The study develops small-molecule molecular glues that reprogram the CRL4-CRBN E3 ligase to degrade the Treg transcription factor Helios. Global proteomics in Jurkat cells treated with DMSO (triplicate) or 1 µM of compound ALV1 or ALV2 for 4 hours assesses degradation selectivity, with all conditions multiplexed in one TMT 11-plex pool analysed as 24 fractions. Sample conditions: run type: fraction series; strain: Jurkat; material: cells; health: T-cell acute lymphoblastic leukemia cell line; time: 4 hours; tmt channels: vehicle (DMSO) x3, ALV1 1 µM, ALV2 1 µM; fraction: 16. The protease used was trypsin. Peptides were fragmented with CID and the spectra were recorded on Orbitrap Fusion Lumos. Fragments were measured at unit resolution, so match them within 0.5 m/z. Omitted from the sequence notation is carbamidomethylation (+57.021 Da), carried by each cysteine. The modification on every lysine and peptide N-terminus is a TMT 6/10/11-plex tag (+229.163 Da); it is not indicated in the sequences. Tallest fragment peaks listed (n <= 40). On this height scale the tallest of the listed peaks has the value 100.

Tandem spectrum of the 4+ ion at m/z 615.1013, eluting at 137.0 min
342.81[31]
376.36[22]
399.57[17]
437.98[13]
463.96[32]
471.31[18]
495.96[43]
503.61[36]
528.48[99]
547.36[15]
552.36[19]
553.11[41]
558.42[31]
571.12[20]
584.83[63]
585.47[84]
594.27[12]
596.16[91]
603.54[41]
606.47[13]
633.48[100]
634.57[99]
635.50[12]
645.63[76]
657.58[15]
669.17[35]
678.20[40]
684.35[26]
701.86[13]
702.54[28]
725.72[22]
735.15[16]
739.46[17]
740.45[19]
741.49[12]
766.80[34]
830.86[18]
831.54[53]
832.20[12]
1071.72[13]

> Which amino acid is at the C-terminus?
Lysine, symbol K.

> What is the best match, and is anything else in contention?
AMDHIEELVSLKPCK
Reliability: 0.99

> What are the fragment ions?
342.81 (b4²⁺), 376.36 (y1), 399.57 (b5²⁺), 463.96 (b6²⁺), 495.96 (y4²⁺), 528.48 (b7²⁺), 547.36 (b3), 552.36 (y5²⁺), 584.83 (b8²⁺), 596.16 (y6²⁺), 633.48 (y3), 645.63 (y7²⁺), 678.20 (b10²⁺), 684.35 (b4), 701.86 (y8²⁺), 725.72 (b11-H2O²⁺), 766.80 (y9²⁺), 830.86 (y10²⁺)